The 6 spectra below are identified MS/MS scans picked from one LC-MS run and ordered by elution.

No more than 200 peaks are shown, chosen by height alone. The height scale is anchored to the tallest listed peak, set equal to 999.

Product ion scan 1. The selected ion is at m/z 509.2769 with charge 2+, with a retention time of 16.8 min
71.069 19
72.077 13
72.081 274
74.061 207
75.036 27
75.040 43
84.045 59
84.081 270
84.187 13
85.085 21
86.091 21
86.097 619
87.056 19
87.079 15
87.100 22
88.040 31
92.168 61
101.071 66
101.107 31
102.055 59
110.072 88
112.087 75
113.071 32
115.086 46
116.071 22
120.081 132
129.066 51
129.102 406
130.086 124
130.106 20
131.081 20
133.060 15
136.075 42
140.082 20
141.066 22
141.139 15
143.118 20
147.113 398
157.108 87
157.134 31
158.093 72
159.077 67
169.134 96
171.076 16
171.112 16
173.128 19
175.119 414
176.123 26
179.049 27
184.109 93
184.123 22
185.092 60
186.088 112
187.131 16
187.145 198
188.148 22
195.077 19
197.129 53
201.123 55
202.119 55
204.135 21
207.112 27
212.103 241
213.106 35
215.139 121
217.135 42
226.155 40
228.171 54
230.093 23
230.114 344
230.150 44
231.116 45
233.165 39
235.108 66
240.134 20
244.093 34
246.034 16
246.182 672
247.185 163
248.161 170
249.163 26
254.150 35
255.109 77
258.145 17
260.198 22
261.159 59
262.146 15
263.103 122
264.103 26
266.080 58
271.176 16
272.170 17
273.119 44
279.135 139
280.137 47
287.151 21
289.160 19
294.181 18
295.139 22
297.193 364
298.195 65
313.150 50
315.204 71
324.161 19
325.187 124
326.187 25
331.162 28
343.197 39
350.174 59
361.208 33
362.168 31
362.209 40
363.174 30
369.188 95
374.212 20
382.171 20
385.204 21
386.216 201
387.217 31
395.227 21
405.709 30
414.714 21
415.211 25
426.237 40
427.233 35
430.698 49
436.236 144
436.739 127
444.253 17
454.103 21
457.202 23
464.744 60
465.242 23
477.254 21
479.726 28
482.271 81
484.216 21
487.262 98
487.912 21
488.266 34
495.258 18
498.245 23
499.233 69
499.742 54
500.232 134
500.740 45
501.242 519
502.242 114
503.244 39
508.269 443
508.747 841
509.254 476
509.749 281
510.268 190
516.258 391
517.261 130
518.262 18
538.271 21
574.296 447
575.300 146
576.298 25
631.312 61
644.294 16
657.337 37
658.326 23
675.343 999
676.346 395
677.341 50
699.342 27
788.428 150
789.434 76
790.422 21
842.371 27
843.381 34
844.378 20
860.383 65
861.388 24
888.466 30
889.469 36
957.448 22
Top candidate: AGTITSTPNR
Probability: 0.99
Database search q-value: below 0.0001
Labelled peaks:
| m/z | ion |
|---|---|
| 675.343 | y6 |
| 86.097 | Imm-L/I |
| 574.296 | y5 |
| 175.119 | y1 |
| 676.346 | y6 isotope |
| 230.114 | b3 |
| 212.103 | b3-H2O |
| 74.061 | Imm-T |
| 386.216 | y3 |
| 788.428 | y7 |
| 575.300 | y5 isotope |
| 436.236 | y8-H2O 2+ |
| 279.135 | y5-NH3 2+ |
| 436.739 | y8-H2O 2+ isotope |
| 325.187 | b4-H2O |
| 487.262 | y4 |
| 369.188 | y3-NH3 |
| 157.108 | y1-H2O |
| 789.434 | y7 isotope |
| 112.087 | Imm-R-NH3 |
| 158.093 | y1-NH3 |
| 315.204 | a4 |
| 101.071 | a2 |
| 464.744 | y9-H2O 2+ |
| 202.119 | a3 |
| 129.066 | b2 |
| 313.150 | int TPN |
| 231.116 | b3 isotope |
| 426.237 | b5-H2O |
| 343.197 | b4 |
| 657.337 | y6-H2O |
| 889.469 | y8 |
| 213.106 | b3-H2O isotope |
| 488.266 | y4 isotope |
| 387.217 | y3 isotope |
| 176.123 | y1 isotope |
| 576.298 | y5 2nd isotope |
| 326.187 | b4-H2O isotope |
| 465.242 | y9-H2O 2+ isotope |
| 295.139 | int TPN-H2O |
| 87.100 | Imm-L/I isotope |
| 289.160 | y2 |
| 87.056 | Imm-N |

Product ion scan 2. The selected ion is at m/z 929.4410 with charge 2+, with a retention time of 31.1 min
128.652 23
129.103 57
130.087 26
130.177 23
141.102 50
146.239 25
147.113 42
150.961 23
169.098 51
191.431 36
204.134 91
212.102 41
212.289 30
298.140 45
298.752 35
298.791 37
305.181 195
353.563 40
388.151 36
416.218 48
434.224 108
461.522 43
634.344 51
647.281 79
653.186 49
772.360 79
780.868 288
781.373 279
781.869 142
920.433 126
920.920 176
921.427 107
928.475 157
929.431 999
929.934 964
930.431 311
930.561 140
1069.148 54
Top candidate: APEPNNHTEYASIETGK
Probability: 0.90
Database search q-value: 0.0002
Labelled peaks:
| m/z | ion |
|---|---|
| 929.431 | parent 2+ |
| 929.934 | parent 2+ isotope |
| 930.431 | parent 2+ 2nd isotope |
| 780.868 | y14 2+ |
| 781.373 | y14 2+ isotope |
| 305.181 | y3 |
| 920.920 | parent-NH3 2+ |
| 781.869 | y14 2+ 2nd isotope |
| 920.433 | parent-H2O 2+ |
| 434.224 | y4 |
| 921.427 | parent-NH3 2+ isotope |
| 204.134 | y2 |
| 647.281 | b12-H2O 2+ |
| 772.360 | y14-NH3 2+ |
| 129.103 | y1-H2O |
| 169.098 | b2 |
| 634.344 | y6 |
| 141.102 | a2 |
| 416.218 | y4-H2O |
| 298.140 | b3 |
| 147.113 | y1 |
| 212.102 | int PN |
| 130.087 | y1-NH3 |

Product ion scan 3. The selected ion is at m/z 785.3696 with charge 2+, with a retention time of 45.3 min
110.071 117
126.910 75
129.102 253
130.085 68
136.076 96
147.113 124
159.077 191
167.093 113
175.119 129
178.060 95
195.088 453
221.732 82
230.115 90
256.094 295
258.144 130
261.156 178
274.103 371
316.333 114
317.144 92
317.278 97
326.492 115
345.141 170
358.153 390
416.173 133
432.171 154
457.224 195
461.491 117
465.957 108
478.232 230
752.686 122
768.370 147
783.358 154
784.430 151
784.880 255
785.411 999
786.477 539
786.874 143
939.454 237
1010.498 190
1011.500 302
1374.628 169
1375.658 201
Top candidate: GTDASQAAQYVAMEK
Probability: 0.99
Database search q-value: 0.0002
Labelled peaks:
| m/z | ion |
|---|---|
| 274.103 | b3 |
| 256.094 | b3-H2O |
| 129.102 | y1-H2O |
| 939.454 | y8 |
| 478.232 | y4 |
| 159.077 | b2 |
| 1010.498 | y9 |
| 345.141 | b4 |
| 432.171 | b5 |
| 258.144 | y2-H2O |
| 147.113 | y1 |
| 136.076 | Imm-Y |
| 317.144 | a4 |
| 130.085 | y1-NH3 |

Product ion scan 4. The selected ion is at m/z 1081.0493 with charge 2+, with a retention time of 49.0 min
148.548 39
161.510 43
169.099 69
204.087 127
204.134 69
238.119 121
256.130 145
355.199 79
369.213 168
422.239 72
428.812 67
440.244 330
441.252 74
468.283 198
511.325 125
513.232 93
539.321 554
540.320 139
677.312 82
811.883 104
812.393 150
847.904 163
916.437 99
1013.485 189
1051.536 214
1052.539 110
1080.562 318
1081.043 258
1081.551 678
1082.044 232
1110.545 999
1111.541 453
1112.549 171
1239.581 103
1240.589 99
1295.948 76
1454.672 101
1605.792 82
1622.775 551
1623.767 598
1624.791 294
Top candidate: VPSALAPASQEPPPAASAEADGK
Probability: 0.90
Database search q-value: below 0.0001
Labelled peaks:
| m/z | ion |
|---|---|
| 1110.545 | y12 |
| 1623.767 | y17 isotope |
| 539.321 | b6 |
| 1622.775 | y17 |
| 1111.541 | y12 isotope |
| 1081.043 | parent 2+ |
| 1051.536 | b11 |
| 468.283 | b5 |
| 1013.485 | y11 |
| 1112.549 | y12 2nd isotope |
| 369.213 | int PSAL |
| 256.130 | int PSA |
| 540.320 | b6 isotope |
| 511.325 | a6 |
| 238.119 | int PSA-H2O |
| 1052.539 | b11 isotope |
| 811.883 | y17 2+ |
| 1239.581 | y13 |
| 1454.672 | y15 |
| 1240.589 | y13 isotope |
| 916.437 | y10 |
| 513.232 | int PASQE |
| 677.312 | y7 |
| 355.199 | b4 |
| 169.099 | int AP |
| 204.134 | y2 |

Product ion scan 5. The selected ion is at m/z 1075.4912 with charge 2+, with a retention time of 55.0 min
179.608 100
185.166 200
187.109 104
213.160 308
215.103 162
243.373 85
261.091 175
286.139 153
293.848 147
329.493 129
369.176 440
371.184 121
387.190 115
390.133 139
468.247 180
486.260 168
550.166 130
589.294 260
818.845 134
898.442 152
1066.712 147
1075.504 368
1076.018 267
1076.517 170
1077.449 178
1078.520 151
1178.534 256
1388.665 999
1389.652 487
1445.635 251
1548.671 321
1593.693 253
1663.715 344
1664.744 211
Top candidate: LVMEEC[+57.0215]PLTC[+57.0215]EAQANDAAK
Probability: 0.90
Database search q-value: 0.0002
Labelled peaks:
| m/z | ion |
|---|---|
| 1388.665 | y13 |
| 1548.671 | y14 |
| 213.160 | b2 |
| 589.294 | y6 |
| 1178.534 | y11 |
| 185.166 | a2 |
| 1077.449 | y10 |
| 390.133 | int MEE |
| 550.166 | int MEEC[+57.0215] |
| 387.190 | y4-NH3 |

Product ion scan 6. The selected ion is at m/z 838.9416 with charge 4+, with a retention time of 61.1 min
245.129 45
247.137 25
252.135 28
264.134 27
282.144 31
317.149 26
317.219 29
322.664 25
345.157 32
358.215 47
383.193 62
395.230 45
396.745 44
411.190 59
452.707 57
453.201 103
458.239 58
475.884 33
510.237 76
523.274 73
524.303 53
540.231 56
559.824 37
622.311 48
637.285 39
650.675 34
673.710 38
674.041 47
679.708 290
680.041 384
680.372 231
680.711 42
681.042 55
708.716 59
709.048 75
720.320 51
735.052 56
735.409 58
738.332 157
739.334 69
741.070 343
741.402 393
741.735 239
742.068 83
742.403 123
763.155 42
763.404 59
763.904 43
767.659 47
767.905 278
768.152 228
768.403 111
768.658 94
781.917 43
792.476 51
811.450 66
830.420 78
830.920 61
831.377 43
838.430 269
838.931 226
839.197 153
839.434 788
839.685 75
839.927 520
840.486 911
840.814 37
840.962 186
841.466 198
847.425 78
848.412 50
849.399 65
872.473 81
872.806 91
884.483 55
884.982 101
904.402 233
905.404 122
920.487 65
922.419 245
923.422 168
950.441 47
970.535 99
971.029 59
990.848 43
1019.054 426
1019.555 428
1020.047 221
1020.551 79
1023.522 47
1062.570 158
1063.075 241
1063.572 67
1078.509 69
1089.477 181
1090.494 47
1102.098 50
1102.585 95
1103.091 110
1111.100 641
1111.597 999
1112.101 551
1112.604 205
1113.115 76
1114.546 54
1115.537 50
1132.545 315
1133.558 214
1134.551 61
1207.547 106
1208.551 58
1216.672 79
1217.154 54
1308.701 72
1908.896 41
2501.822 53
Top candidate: TPSPPEEPSPLPSPTASPNHTLAPASPAPVRPR
Probability: 0.90
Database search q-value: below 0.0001
Labelled peaks:
| m/z | ion |
|---|---|
| 1111.597 | y22 2+ isotope |
| 1111.100 | y22 2+ |
| 1112.101 | y22 2+ 2nd isotope |
| 1019.555 | y20 2+ isotope |
| 1019.054 | y20 2+ |
| 741.402 | y22 3+ isotope |
| 680.041 | y20 3+ isotope |
| 741.070 | y22 3+ |
| 1132.545 | b11 |
| 679.708 | y20 3+ |
| 922.419 | b9 |
| 1063.075 | y21 2+ isotope |
| 741.735 | y22 3+ 2nd isotope |
| 904.402 | b9-H2O |
| 680.372 | y20 3+ 2nd isotope |
| 838.931 | parent 4+ |
| 1112.604 | y22 2+ 3rd isotope |
| 841.466 | y16 2+ isotope |
| 840.962 | y16 2+ |
| 923.422 | b9 isotope |
| 1062.570 | y21 2+ |
| 738.332 | b7 |
| 905.404 | b9-H2O isotope |
| 1103.091 | y22-NH3 2+ isotope |
| 453.201 | int PPEE |
| 884.982 | y17 2+ isotope |
| 970.535 | y19 2+ |
| 1102.585 | y22-NH3 2+ |
| 872.806 | y26 3+ isotope |
| 742.068 | y22 3+ 3rd isotope |
| 872.473 | y26 3+ |
| 709.048 | y21 3+ isotope |
| 739.334 | b7 isotope |
| 1063.572 | y21 2+ 2nd isotope |
| 383.193 | b4 |
| 411.190 | int SPPE |
| 708.716 | y21 3+ |
| 971.029 | y19 2+ isotope |
| 735.409 | y14 2+ |
| 540.231 | int PEEPS |
| 884.483 | y17 2+ |
| 1114.546 | b11-H2O |
| 524.303 | y10 2+ |
| 720.320 | b7-H2O |
| 792.476 | y7 |
| 1102.098 | y22-H2O 2+ |
| 767.659 | y30 4+ |
| 395.230 | int PSPL |
| 396.745 | y7 2+ |
| 990.848 | y29 3+ |
| 680.711 | y20 3+ 3rd isotope |
| 637.285 | int PSPPEE |
| 559.824 | y11 2+ |
| 282.144 | int PSP |
| 264.134 | int PSP-H2O |
Probable co-eluting peptide: FPLIEQTYYPNHR (2+), giving b2 245.129, b3 358.215, y4 523.274, y6 849.399, y8 1078.509, y9 1207.547

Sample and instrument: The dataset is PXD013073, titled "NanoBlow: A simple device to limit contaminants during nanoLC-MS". Sample: Mus musculus. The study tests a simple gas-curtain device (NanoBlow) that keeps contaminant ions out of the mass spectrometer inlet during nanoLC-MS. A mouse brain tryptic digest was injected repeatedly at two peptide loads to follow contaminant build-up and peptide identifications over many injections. Sample conditions: material: brain tryptic digest; dose: 100 ng peptide injected. Proteolysis: trypsin. Fragmentation by HCD; spectra measured on Q Exactive.